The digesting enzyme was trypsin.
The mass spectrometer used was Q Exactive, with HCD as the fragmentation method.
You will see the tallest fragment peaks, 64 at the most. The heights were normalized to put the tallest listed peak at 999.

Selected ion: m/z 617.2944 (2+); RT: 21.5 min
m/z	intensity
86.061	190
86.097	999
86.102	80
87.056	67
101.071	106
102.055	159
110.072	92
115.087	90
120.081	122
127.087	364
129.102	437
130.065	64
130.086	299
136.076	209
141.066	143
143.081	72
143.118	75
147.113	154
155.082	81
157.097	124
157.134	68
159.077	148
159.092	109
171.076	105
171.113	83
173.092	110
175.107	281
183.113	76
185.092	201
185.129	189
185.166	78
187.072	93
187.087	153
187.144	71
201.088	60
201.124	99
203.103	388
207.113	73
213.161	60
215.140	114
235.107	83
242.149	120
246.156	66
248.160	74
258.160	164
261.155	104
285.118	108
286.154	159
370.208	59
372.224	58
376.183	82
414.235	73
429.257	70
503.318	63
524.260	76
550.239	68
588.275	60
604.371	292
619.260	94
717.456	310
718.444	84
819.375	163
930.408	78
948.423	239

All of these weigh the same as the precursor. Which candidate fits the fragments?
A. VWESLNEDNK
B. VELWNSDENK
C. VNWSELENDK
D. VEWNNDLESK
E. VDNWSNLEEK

A, that is, VWESLNEDNK. Matching the b and y ions to the spectrum gives 7 for A, 2 for B, 2 for C, 2 for D and 1 for E.

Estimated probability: 99%
Ions assigned: 86.097 = imm. L/I, 129.102 = y1-H2O, 130.086 = y1-NH3, 948.423 = y8, 258.160 = a2, 819.375 = y7, 102.055 = imm. E, 286.154 = b2, 147.113 = y1, 159.092 = imm. W, 261.155 = y2, 619.260 = y5, 376.183 = y3, 930.408 = y8-H2O, 87.056 = imm. N